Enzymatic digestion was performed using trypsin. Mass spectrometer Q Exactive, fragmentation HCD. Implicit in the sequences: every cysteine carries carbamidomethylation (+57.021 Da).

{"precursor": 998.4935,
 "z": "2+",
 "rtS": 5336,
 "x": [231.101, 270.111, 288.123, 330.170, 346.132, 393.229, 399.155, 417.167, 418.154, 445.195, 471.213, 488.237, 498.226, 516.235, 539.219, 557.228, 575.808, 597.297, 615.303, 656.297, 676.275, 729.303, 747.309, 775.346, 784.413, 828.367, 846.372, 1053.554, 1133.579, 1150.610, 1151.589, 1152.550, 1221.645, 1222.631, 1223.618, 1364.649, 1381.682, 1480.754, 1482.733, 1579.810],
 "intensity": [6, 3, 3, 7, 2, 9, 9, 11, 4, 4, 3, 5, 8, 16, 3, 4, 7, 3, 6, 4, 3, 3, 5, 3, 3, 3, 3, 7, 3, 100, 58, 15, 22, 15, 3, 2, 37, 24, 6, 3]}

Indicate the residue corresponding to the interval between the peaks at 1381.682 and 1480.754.
Measured gap 99.072 versus residue mass 99.068: a match to valine (V).

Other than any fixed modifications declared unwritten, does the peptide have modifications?
No, none to report.

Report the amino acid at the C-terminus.
Arginine, symbol R.

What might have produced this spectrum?
ADTEVVCAPPTAYIDFAR
P(correct): 99%

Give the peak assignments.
{"231.101": "internal TE", "270.111": "b3-H2O", "288.123": "b3", "330.170": "internal TEV", "346.132": "internal DTE", "393.229": "y3", "399.155": "b4-H2O", "417.167": "b4", "498.226": "b5-H2O", "516.235": "b5", "575.808": "y10++", "597.297": "b6-H2O", "615.303": "b6", "775.346": "b7", "784.413": "y6", "828.367": "b8-H2O", "846.372": "b8", "1053.554": "y9", "1133.579": "y10-NH3", "1150.610": "y10", "1221.645": "y11", "1364.649": "y12-NH3", "1381.682": "y12", "1480.754": "y13", "1579.810": "y14"}

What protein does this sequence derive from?
Triosephosphate isomerase (TPI1, P60174), residues 36 to 53.

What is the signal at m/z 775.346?
Ion b7 is the peak at m/z 775.346: the first 7 residues (ADTEVVC), charge 1+.